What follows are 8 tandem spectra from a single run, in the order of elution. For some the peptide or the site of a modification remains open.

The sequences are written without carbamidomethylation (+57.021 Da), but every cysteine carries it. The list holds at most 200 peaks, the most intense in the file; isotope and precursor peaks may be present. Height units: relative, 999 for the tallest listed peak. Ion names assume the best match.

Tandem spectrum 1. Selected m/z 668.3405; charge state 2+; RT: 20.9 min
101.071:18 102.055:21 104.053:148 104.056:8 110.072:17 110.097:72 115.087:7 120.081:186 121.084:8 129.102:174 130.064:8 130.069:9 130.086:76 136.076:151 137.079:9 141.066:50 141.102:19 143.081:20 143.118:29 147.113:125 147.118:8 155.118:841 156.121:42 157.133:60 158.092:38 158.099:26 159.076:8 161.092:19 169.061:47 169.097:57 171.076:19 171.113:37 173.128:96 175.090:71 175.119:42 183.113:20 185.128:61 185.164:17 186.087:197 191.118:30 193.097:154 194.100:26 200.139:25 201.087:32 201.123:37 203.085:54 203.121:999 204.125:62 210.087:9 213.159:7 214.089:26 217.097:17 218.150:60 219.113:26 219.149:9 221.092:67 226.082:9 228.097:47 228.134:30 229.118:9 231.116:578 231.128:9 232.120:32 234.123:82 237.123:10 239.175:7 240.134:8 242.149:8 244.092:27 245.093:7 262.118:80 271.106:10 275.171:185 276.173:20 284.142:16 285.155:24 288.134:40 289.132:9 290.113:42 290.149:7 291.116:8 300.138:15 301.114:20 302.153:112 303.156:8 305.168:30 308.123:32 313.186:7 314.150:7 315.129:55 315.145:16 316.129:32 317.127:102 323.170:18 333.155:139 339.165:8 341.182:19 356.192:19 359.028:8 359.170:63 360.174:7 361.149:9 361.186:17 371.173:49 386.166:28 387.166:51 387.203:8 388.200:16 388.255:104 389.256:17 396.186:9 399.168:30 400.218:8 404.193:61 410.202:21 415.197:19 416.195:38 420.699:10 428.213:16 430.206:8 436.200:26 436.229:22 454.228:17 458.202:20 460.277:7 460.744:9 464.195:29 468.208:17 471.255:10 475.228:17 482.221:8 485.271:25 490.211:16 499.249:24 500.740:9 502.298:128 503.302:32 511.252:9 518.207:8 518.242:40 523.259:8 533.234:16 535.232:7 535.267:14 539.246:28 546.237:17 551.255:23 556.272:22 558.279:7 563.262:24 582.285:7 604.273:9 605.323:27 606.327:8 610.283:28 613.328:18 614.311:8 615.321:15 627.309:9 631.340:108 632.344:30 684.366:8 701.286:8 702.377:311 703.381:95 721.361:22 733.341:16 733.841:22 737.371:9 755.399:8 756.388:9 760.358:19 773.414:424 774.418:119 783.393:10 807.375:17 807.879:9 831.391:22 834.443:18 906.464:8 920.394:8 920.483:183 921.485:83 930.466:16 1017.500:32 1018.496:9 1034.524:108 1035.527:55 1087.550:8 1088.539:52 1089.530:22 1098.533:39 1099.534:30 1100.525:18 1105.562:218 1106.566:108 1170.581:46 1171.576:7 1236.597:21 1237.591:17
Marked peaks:
imm(Q) 101.071
imm(E) 102.055
imm(M) 104.053
imm(F) 120.081
imm(F) isotope 121.084
y1-NH3 158.092
a2 175.090
y1 175.119
b2 203.085
a3 289.132
b3 317.127
a4 388.200
b4-NH3 399.168
y3-NH3 415.197
b4 416.195
y7^2+ 460.744
a5 535.267
b5-NH3 546.237
b5 563.262
y6-H2O 755.399
y6-NH3 756.388
y6 773.414
y6 isotope 774.418
y7 920.483
y7 isotope 921.485
Candidates, best first:
* MANVFDILQER [0.50]
* other [0.50]

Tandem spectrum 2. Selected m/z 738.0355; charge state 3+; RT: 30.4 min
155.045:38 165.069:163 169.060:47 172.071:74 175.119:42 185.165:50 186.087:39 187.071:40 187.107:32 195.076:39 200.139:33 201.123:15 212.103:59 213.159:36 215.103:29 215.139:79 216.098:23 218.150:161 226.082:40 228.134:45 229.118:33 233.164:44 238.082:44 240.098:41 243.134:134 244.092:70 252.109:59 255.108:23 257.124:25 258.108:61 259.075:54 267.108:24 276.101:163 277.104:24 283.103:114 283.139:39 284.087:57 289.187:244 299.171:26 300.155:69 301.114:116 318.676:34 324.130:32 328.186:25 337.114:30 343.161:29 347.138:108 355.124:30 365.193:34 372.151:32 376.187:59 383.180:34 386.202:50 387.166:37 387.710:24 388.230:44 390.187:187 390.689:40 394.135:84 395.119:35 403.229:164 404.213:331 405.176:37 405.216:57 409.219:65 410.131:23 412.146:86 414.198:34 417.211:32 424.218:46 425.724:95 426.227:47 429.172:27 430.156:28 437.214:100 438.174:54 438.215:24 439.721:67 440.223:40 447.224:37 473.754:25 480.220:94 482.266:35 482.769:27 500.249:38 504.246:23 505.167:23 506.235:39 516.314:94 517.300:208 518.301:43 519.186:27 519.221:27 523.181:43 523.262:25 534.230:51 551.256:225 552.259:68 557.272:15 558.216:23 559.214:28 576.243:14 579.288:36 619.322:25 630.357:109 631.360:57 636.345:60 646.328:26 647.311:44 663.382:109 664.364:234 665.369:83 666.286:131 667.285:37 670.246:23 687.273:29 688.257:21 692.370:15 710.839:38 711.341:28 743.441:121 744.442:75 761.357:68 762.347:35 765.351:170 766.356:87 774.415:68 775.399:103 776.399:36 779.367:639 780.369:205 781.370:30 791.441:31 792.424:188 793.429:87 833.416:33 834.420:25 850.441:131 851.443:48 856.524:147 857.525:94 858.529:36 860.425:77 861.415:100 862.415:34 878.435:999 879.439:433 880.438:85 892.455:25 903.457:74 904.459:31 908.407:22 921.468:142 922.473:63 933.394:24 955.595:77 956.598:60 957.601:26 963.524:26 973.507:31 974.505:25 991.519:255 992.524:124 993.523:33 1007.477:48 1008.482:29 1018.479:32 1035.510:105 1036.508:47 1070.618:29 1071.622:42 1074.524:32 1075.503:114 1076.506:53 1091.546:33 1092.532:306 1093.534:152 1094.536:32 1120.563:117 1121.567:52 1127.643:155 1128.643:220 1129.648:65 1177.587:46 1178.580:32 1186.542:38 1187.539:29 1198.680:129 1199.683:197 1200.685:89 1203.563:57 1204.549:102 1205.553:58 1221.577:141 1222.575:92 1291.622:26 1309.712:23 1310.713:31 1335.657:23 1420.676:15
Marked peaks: none
Candidates, best first: not identified
Several fragments fit a peptide of similar m/z: LGEHNIDVLEGNEQFINAAK [z=3] - y2 218.150, y3 289.187, b3 300.155, y4 403.229, b4 437.214, y5 516.314, b5 551.256, y6 663.382, b7 779.367, y7 791.441, b8 878.435, b9 991.519, y10 1091.546, b10 1120.563, b11 1177.587, b12 1291.622, b13 1420.676

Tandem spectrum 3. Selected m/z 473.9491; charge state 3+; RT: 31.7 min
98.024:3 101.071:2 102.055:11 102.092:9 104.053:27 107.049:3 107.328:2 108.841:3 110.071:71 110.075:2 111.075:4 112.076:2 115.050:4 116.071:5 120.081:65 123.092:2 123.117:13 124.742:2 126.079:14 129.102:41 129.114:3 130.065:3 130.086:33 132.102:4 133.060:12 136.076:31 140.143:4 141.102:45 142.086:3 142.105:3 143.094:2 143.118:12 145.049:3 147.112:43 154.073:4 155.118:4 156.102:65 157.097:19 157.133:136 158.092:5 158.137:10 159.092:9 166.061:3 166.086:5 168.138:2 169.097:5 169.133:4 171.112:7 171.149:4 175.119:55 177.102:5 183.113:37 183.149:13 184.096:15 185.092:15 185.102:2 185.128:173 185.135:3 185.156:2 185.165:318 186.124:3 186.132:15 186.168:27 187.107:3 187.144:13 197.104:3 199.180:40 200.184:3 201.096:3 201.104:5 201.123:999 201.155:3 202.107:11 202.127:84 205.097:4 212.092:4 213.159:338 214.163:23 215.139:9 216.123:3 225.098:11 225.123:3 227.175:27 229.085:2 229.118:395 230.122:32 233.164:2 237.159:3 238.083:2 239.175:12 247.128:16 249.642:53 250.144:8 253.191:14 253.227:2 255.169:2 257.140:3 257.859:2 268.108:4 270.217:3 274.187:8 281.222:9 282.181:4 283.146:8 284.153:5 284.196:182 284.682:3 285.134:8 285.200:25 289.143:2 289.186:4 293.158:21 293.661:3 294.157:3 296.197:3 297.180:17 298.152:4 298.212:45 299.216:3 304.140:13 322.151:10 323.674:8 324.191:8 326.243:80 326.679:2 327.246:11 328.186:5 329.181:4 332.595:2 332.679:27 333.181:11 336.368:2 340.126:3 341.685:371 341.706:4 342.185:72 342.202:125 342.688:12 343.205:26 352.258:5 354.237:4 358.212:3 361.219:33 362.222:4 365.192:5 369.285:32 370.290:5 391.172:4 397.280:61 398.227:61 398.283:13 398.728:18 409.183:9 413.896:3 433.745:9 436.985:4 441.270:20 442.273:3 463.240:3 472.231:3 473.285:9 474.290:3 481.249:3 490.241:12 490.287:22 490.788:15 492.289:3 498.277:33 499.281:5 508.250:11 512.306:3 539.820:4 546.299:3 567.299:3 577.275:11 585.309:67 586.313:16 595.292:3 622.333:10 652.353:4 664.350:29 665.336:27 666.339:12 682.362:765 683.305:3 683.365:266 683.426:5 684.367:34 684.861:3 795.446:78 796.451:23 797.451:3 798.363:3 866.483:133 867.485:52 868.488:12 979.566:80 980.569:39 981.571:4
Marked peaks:
imm(H) 110.071
imm(H) isotope 111.075
imm(R) 129.114
y1-NH3 158.092
y1 175.119
a2 201.123
a2 isotope 202.127
b2 229.118
b2 isotope 230.122
internal PSH-H2O 304.140
internal PSH 322.151
b3-H2O 324.191
internal IIV 326.243
internal IIV isotope 327.246
b3 342.202
b3 isotope 343.205
y8^2+ 433.745
b4 441.270
b4 isotope 442.273
y9^2+ 490.287
y9^2+ isotope 490.788
y10^2+ 539.820
y8 866.483
y8 isotope 867.485
y8 2nd isotope 868.488
y9 979.566
y9 isotope 980.569
y9 2nd isotope 981.571
Candidates, best first:
* DIIVLSIPSHGIR [0.45]
* other [0.55]

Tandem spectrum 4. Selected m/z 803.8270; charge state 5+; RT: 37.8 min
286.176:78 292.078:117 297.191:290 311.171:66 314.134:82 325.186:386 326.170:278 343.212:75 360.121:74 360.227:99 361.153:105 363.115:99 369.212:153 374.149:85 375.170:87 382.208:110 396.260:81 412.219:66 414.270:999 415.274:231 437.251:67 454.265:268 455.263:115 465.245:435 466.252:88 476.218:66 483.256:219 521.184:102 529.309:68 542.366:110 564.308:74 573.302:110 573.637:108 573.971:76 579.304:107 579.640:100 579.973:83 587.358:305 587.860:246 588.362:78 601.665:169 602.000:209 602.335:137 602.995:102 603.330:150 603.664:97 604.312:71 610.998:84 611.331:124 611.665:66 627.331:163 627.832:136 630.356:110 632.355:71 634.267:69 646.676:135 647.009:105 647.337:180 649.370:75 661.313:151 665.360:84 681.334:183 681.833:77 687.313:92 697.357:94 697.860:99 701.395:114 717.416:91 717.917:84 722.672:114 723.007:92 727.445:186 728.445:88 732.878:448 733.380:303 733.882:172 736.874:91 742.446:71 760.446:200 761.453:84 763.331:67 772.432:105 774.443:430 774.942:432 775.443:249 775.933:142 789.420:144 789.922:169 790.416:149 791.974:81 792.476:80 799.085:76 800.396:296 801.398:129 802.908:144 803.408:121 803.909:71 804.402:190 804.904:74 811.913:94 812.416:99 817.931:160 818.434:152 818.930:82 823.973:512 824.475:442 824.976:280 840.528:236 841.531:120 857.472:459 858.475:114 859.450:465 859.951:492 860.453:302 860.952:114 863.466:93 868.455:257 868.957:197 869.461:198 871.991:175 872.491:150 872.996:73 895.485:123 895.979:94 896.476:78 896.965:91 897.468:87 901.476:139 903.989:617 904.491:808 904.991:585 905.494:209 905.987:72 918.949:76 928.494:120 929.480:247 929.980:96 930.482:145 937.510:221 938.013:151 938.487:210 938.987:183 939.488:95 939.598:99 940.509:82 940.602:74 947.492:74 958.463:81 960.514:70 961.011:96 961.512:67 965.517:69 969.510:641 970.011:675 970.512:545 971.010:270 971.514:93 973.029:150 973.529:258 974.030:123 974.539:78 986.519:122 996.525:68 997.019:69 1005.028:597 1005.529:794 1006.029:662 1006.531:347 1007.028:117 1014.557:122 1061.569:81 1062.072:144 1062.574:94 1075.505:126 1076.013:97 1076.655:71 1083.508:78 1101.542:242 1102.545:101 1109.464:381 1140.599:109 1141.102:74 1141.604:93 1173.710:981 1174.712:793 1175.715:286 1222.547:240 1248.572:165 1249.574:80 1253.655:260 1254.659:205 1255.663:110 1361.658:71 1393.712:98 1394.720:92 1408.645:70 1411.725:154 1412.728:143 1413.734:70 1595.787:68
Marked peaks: none
Candidates, best first: no confident match

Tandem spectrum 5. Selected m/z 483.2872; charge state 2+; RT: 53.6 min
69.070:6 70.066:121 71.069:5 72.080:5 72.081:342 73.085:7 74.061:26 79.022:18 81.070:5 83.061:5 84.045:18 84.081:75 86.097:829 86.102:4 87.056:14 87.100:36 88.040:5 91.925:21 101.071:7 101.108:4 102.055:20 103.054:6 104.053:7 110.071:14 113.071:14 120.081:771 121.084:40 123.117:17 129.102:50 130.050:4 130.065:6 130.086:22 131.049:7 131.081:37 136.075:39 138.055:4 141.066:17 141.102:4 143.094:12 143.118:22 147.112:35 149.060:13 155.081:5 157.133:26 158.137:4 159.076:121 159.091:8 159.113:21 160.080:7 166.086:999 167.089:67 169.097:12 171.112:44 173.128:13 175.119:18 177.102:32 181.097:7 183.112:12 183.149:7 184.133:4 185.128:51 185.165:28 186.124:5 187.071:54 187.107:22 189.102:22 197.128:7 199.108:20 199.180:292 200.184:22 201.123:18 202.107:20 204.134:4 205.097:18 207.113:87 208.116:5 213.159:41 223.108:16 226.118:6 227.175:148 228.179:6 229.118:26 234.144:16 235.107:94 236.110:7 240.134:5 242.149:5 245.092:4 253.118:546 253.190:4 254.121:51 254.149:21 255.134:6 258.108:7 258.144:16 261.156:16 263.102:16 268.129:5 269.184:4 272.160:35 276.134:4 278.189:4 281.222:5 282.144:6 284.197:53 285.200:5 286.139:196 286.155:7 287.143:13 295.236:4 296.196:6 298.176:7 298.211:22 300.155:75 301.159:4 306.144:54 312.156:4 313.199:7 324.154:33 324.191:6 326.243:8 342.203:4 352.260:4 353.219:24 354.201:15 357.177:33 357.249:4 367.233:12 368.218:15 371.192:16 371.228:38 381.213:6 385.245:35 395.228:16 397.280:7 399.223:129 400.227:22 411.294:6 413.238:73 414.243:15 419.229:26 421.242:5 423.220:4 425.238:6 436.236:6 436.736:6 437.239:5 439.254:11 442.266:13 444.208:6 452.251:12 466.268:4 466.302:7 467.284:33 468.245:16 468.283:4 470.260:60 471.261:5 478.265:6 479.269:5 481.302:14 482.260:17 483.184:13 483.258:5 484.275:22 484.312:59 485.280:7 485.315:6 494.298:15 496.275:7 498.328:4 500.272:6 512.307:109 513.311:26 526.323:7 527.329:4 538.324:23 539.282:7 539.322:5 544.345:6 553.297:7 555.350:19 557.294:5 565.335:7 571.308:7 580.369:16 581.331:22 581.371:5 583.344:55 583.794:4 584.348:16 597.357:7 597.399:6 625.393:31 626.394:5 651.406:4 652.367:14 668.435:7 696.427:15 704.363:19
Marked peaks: none
Candidates, best first: no reliable match

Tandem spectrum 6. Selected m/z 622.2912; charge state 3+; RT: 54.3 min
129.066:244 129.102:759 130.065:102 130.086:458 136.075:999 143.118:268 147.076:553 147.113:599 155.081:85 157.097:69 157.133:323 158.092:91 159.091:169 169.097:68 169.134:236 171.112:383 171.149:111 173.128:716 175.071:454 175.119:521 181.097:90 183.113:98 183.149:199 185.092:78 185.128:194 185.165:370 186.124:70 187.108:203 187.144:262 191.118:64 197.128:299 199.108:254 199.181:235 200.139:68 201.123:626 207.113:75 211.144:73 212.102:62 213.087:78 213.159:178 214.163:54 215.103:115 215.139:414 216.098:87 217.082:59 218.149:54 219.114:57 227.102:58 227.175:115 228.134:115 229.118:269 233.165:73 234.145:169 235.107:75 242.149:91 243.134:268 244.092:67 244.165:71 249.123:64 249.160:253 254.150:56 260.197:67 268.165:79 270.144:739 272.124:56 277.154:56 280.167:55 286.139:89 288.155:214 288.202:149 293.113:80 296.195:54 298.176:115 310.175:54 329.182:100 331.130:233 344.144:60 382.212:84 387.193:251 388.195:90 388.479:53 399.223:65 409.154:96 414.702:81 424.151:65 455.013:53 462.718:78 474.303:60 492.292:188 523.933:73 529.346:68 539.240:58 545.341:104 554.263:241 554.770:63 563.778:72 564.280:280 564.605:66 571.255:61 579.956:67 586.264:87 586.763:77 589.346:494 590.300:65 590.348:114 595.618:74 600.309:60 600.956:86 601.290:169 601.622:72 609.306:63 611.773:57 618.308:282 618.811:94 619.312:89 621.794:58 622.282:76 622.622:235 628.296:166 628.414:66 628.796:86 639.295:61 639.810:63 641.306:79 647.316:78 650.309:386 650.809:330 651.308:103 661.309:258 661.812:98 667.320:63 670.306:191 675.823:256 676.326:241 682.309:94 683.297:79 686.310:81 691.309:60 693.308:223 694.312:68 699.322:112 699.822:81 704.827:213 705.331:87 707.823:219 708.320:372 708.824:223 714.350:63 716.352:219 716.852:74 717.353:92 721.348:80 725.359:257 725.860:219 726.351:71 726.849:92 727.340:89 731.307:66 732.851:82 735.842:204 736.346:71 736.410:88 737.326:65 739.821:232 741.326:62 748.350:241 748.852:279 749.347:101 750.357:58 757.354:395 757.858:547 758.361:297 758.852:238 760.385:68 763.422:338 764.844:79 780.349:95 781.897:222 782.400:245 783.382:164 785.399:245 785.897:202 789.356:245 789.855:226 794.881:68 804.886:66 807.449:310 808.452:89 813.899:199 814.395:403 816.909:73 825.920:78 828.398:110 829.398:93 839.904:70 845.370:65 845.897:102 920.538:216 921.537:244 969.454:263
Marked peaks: none
Candidates, best first: unknown

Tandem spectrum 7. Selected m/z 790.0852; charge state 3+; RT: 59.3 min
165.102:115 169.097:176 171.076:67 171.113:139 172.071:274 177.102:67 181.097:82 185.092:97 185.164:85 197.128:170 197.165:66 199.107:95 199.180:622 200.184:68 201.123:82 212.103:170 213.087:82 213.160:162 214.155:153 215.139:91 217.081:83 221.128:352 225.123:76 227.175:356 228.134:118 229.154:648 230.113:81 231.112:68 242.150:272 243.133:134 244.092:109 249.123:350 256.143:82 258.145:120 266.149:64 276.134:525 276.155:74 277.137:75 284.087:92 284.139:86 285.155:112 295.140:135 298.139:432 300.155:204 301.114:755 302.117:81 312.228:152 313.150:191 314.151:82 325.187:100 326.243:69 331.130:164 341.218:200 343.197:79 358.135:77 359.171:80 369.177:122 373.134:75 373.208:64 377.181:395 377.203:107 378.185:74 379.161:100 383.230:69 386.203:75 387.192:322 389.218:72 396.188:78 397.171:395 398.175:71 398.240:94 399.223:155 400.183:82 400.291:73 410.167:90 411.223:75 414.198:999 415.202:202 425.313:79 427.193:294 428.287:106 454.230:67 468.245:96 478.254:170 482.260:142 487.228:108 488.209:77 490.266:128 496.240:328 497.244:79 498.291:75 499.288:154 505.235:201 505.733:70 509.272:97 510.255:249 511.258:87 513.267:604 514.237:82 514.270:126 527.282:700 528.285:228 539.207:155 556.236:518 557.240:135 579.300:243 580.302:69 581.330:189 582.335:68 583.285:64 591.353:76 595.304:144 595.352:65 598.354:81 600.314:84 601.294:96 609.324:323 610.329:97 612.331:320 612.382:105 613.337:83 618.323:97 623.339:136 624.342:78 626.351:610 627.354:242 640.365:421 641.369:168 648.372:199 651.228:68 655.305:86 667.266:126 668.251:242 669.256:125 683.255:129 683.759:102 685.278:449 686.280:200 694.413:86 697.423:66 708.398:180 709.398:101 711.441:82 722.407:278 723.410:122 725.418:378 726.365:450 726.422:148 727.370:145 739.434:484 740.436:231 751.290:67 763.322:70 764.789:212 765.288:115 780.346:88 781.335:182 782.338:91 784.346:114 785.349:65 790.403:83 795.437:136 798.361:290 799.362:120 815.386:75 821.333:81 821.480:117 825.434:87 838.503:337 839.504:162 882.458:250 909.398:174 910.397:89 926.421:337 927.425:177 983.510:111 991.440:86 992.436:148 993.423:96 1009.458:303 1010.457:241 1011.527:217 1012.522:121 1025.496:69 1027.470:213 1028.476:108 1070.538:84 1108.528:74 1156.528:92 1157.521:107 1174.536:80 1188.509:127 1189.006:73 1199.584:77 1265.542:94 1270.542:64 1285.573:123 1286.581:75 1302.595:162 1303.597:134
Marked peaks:
a2 199.180
a2 isotope 200.184
b2 227.175
y2 229.154
b3 341.218
b4 398.240
a5 499.288
b5-H2O 509.272
b5-NH3 510.255
b5-NH3 isotope 511.258
b5 527.282
b5 isotope 528.285
b6-NH3 623.339
b6-NH3 isotope 624.342
b6 640.365
b6 isotope 641.369
a7 711.441
b7-NH3 722.407
b7-NH3 isotope 723.410
b7 739.434
b7 isotope 740.436
b8-NH3 821.480
b8 838.503
b8 isotope 839.504
Candidates, best first:
* IINGEIVVPTNNEELQTFQLP [0.90]
Elemental formula: C106H170N26O35 | Monoisotopic mass: 2367.2322 Da | Intensity explained: 18% | Source protein: Basic membrane protein family protein (COPRO5265_0859, B5Y8V0)

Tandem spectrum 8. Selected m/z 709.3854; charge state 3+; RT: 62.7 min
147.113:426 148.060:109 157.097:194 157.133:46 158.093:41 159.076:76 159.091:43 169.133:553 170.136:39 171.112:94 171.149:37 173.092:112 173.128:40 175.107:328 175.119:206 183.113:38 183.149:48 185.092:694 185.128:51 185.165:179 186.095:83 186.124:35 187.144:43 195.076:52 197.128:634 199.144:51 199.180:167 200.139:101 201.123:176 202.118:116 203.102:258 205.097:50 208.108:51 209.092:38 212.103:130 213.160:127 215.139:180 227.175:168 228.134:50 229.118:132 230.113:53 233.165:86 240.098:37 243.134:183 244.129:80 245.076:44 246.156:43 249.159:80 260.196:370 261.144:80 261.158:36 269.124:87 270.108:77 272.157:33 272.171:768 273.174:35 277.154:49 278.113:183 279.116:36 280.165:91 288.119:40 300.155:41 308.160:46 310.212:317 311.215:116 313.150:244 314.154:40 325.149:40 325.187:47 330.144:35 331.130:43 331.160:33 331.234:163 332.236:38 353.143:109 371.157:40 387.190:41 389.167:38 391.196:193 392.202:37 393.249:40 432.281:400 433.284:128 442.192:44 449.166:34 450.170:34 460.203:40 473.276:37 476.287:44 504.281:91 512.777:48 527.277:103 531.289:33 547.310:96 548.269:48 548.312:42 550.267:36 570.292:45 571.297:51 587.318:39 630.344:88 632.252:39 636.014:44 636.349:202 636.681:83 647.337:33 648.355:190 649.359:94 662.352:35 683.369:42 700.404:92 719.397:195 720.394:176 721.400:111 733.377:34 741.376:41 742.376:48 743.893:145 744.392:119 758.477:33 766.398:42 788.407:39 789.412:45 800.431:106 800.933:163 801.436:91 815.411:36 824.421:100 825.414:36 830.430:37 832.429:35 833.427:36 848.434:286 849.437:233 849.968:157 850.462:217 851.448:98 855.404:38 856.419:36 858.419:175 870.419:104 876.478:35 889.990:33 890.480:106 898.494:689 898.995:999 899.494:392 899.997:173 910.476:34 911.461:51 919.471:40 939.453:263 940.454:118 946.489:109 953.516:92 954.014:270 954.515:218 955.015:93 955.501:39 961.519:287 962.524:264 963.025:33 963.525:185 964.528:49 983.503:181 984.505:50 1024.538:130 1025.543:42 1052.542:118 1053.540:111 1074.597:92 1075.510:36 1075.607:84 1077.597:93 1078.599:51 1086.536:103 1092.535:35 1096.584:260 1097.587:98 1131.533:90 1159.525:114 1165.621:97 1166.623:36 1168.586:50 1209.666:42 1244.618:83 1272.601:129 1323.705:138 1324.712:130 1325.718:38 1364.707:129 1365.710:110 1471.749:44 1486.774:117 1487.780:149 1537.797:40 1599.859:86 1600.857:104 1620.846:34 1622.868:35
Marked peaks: none
Candidates, best first: no peptide assigned

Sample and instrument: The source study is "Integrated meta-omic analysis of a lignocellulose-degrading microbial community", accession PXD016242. Conditions of this sample: organism: SEM1b microbial consortium (Ruminiclostridium thermocellum, Coprothermobacter proteolyticus, Methanothermobacter thermautotrophicus and others); material: cells from culture; medium: spruce cellulose medium; time: 13 h. The digesting enzyme was trypsin. Acquisition details: instrument Q Exactive, fragmentation HCD.